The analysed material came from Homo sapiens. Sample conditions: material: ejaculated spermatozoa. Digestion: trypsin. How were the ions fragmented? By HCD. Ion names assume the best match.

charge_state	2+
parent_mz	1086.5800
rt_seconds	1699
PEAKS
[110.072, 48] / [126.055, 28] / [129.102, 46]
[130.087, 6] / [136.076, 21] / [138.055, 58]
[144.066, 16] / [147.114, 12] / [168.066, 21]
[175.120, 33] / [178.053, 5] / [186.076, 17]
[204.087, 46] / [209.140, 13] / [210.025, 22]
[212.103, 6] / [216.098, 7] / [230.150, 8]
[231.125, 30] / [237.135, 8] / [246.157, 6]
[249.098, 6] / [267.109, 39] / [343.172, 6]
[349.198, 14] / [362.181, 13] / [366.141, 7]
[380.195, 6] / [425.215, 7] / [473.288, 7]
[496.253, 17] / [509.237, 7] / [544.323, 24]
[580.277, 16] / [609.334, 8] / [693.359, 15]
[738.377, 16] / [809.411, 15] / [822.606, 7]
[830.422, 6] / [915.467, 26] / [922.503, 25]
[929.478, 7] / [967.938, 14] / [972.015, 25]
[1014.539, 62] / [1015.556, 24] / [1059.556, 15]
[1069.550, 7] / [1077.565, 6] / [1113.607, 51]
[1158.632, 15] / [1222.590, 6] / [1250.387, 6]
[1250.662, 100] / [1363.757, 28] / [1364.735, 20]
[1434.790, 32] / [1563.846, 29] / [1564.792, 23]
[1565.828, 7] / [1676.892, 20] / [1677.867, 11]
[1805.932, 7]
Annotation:
y11	1250.662
y9	1014.539
y10	1113.607
H immonium	110.072
int(HE)	267.109
y1	175.120
y13	1434.790
y14	1563.846
y12	1363.757
y8	915.467
b8	922.503
y17^2	972.015
y5	544.323
y15	1676.892
b4	496.253
b6	738.377
b10	1158.632
b9	1059.556
b7	809.411
b3-H2O	349.198
int(HEL-H2O)	362.181
int(HV-CO)	209.140
b2	230.150
b5	609.334
int(HV)	237.135
y16	1805.932
int(HELE)	509.237
y4	473.288
prec-H2O^2	1077.565
int(HEL)	380.195
y2	246.157
int(HE-H2O)	249.098
y3-NH3	343.172
Best hit: TKHELEALHVVNQEALNAR [confident, 98%]
Mods: none; Monoisotopic mass: 2171.1447 Da; Error: +0.3 ppm; Explained intensity: 58%; Bonds covered: 14 of 18; From protein: Outer dynein arm-docking complex subunit 3 (ODAD3, A5D8V7); Taxon: Homo sapiens; Measured neutral mass: 2171.145 Da; Order taken from the database: T1-K2, N12-E14, L16-N17